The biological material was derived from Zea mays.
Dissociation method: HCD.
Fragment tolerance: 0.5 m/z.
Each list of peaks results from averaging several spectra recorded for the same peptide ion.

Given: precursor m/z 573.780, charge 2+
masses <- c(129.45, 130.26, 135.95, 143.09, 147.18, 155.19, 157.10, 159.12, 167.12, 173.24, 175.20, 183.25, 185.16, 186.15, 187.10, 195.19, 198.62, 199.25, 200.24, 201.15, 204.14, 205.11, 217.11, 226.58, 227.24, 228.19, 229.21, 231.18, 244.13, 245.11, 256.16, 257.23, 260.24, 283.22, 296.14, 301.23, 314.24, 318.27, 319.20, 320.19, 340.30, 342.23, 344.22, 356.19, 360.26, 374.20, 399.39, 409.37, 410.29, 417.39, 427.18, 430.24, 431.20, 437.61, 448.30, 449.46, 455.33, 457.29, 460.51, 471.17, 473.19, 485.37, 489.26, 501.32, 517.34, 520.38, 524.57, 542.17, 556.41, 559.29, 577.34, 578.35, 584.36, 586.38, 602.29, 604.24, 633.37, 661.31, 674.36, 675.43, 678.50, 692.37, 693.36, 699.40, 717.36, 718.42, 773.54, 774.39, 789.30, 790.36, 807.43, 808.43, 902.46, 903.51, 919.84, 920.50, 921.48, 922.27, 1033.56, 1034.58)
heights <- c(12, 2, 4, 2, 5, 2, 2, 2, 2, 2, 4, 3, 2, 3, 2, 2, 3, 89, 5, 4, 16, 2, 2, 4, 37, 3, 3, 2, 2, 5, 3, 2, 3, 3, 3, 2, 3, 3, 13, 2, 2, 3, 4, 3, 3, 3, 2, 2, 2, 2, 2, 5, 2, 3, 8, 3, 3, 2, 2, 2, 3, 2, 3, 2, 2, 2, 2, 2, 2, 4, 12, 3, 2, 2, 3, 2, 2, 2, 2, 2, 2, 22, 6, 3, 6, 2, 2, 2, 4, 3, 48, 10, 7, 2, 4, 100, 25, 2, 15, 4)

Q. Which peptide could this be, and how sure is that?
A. LLLDDEEDGK (prob. 99%)

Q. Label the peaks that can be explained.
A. 147.18 -> y1; 199.25 -> a2; 204.14 -> y2; 227.24 -> b2; 301.23 -> y3-H2O; 319.20 -> y3; 430.24 -> y4-H2O; 431.20 -> y4-H2O iso1; 448.30 -> y4; 449.46 -> y4 iso1; 455.33 -> b4; 559.29 -> y5-H2O; 577.34 -> y5; 578.35 -> y5 iso1; 692.37 -> y6; 693.36 -> y6 iso1; 699.40 -> b6; 789.30 -> y7-H2O; 807.43 -> y7; 808.43 -> y7 iso1; 902.46 -> y8-H2O; 920.50 -> y8; 921.48 -> y8 iso1; 1033.56 -> y9; 1034.58 -> y9 iso1

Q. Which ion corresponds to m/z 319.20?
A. m/z 319.20, ion y3, the last 3 residues (DGK), charge 1+.

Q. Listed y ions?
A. y1, y2, y3, y4, y5, y6, y7, y8 and y9.